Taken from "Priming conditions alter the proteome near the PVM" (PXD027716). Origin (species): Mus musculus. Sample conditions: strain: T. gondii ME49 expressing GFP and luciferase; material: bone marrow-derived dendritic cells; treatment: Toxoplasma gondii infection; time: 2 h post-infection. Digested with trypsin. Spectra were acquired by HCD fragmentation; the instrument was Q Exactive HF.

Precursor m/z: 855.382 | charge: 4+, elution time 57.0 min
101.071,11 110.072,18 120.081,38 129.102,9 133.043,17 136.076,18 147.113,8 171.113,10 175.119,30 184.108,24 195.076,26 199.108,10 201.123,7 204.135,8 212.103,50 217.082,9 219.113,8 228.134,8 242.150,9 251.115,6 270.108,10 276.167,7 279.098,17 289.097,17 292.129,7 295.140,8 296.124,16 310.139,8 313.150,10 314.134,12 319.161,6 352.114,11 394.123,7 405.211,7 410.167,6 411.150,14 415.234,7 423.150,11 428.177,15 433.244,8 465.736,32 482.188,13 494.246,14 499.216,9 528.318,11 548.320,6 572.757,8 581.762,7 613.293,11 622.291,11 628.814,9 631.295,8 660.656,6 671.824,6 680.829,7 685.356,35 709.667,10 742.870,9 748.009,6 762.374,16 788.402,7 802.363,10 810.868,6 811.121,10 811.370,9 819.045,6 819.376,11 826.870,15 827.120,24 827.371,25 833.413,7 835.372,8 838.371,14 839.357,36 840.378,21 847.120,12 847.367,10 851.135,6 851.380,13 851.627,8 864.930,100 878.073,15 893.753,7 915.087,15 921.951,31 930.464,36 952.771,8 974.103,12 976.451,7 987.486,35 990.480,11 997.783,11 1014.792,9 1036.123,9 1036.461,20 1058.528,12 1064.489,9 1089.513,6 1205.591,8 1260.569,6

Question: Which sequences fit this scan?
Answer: NPTDAC[+57.0215]QLNYDM[+15.9949]HNPFDIC[+57.0215]AASYRPIYR, 99%

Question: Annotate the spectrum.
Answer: 101.07 = immonium Q, 110.07 = immonium H, 120.08 = immonium F, 133.04 = immonium C(cam), 136.08 = immonium Y, 171.11 = internal PT-CO, 175.12 = y1, 184.11 = a2, 195.08 = b2-NH3, 199.11 = internal PT, 212.10 = b2, 217.08 = internal TD, 228.13 = internal LN, 242.15 = internal QL, 279.10 = internal YD, 289.10 = internal C[+57.0215]Q, 295.14 = b3-H2O, 296.12 = b3-NH3, 313.15 = b3, 314.13 = internal PTD, 410.17 = b4-H2O, 411.15 = b4-NH3, 428.18 = b4, 482.19 = b5-NH3, 499.22 = b5, 548.32 = y4, 628.81 = y10(2+), 660.66 = y16(3+), 685.36 = y11(2+), 709.67 = y17(3+), 742.87 = y12(2+), 748.01 = y18(3+), 802.36 = y19(3+), 826.87 = y27(4+), 827.12 = y27(4+) isotope, 827.37 = y27(4+) 2nd isotope, 840.38 = y20(3+), 864.93 = y14(2+), 878.07 = y21(3+), 921.95 = y15(2+), 974.10 = y23(3+), 990.48 = y16(2+), 997.78 = y24(3+), 1036.12 = y25(3+), 1036.46 = y25(3+) isotope